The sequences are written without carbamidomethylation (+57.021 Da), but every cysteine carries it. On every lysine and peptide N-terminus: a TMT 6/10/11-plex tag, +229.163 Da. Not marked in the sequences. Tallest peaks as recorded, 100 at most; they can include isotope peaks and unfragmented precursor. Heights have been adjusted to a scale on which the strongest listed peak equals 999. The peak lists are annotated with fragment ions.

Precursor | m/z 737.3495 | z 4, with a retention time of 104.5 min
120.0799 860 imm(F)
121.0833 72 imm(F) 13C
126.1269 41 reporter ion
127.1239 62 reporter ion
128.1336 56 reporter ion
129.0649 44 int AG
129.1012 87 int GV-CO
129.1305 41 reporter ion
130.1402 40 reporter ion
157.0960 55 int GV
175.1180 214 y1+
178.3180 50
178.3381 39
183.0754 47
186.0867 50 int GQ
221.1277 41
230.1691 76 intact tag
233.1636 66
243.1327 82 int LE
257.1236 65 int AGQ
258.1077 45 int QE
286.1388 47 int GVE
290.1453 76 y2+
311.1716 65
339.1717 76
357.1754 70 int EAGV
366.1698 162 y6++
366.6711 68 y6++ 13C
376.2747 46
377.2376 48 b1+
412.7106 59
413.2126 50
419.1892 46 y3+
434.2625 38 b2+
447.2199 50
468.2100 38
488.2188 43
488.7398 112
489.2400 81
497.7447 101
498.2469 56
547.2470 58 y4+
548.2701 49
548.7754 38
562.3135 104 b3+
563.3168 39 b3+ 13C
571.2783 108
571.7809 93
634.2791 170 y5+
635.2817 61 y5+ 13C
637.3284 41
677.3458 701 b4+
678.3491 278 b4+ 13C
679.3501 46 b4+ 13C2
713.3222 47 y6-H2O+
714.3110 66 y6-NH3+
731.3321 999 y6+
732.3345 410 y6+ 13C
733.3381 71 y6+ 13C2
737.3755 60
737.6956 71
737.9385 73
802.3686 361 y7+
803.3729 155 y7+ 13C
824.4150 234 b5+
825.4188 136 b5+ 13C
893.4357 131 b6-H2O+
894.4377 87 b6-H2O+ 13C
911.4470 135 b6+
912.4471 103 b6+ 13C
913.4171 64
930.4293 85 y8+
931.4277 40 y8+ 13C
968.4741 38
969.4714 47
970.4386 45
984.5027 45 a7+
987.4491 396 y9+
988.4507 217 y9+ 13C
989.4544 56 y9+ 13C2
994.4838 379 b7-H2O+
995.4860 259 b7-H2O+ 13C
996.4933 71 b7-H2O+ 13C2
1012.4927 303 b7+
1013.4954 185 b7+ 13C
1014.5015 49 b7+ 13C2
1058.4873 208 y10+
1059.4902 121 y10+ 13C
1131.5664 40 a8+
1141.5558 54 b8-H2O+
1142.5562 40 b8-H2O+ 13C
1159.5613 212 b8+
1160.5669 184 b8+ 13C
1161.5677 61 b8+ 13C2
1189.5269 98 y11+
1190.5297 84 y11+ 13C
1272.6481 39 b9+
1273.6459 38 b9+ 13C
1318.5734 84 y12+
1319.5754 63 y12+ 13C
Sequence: FGQDFSTFLEAGVEMAGQAPSQEDR, confident
Modified residues: only the fixed ones; Share of listed intensity explained: 85%; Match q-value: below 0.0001; Source protein: Talin-1 (TLN1, Q9Y490); Neutral mass: 2945.369 Da; Order not shown by the fragments: E10-V13

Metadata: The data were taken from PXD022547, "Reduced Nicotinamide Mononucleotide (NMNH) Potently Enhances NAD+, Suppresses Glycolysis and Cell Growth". Sample species: Homo sapiens. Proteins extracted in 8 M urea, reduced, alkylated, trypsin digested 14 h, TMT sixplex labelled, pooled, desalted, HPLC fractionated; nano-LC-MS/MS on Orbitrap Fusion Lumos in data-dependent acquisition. Experimental condition: material: cultured cells. Digestion enzyme: trypsin. Setup: Orbitrap Fusion Lumos, HCD.